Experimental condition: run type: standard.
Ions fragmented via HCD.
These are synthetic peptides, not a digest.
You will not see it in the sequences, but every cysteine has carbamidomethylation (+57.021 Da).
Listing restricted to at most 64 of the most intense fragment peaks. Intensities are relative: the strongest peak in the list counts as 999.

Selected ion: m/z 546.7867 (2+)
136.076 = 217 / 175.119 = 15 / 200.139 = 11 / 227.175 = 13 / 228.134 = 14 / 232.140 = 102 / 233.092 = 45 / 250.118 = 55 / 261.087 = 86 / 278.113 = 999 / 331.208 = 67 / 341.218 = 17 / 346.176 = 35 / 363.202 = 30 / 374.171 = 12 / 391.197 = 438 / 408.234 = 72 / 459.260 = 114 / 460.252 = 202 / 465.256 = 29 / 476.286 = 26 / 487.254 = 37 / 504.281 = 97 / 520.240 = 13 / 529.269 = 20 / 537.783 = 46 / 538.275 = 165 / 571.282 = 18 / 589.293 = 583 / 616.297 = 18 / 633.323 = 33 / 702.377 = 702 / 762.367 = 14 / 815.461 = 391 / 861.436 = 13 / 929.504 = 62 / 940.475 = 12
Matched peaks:
  175.12 y1
  232.14 y2
  331.21 y3
  460.25 y4
  589.29 y5
  702.38 y6
  815.46 y7
  408.23 y7(2+)
  929.50 y8
  465.26 y8(2+)
  278.11 b2
  391.20 b3
  504.28 b4
  633.32 b5
  762.37 b6
  861.44 b7
  571.28 y5-H2O
  261.09 b2-NH3
  374.17 b3-NH3
  487.25 b4-NH3
  616.30 b5-NH3
  250.12 a2
  363.20 a3
  476.29 a4
  537.78 prec-H2O(2+)
  538.28 prec-NH3(2+)
  200.14 int NI-CO
  227.18 int IL
  228.13 int NI
  341.22 int NIL
  136.08 immonium Y
ID: YNILEEVGR (99%)
Molecular formula: C48H77N13O16 | Monoisotopic mass: 1091.5611 Da | Matched intensity: 95% | Cleavages seen: 8 of 8 | Neutral mass: 1091.559 Da